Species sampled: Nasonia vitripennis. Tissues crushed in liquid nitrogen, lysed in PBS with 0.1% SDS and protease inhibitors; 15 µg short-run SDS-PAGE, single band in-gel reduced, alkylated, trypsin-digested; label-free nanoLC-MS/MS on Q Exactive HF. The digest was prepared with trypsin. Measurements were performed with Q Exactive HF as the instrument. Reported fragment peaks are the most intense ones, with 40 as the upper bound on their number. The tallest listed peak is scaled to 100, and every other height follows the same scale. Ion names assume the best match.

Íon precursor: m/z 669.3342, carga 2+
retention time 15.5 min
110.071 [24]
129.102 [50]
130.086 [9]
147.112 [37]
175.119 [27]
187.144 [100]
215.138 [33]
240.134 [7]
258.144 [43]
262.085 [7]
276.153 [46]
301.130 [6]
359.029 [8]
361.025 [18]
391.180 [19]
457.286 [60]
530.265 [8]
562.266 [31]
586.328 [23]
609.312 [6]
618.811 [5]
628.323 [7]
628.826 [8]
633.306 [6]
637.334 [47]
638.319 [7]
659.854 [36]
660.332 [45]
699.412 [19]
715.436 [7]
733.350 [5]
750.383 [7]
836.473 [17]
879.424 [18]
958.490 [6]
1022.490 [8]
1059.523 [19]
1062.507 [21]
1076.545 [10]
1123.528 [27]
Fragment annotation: y1 at 147.112, y2 at 276.153, y3 at 391.180, y5 at 633.306, y8 at 1022.490, y9 at 1123.528, y9^2 at 562.266, y10^2 at 618.811, b2 at 215.138, b9 at 1062.507, y1-H2O at 129.102, y1-NH3 at 130.086, y2-H2O at 258.144, y9-CH4SO at 1059.523, y9-CH4SO^2 at 530.265, a2 at 187.144, prec-CH4SO^2 at 637.334, prec-H2O^2 at 660.332
Best candidate: TLTNKM[+15.9949]EIDEK, probability 0.99
Theoretical neutral mass: 1336.6544 Da
Precursor mass error: -0.4 ppm
Explained intensity: 63%
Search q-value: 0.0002
Protein: 26S proteasome regulatory subunit 8 (100114873, A0A7M7G9G9)
Residues: 2-12
Measured neutral mass: 1336.654 Da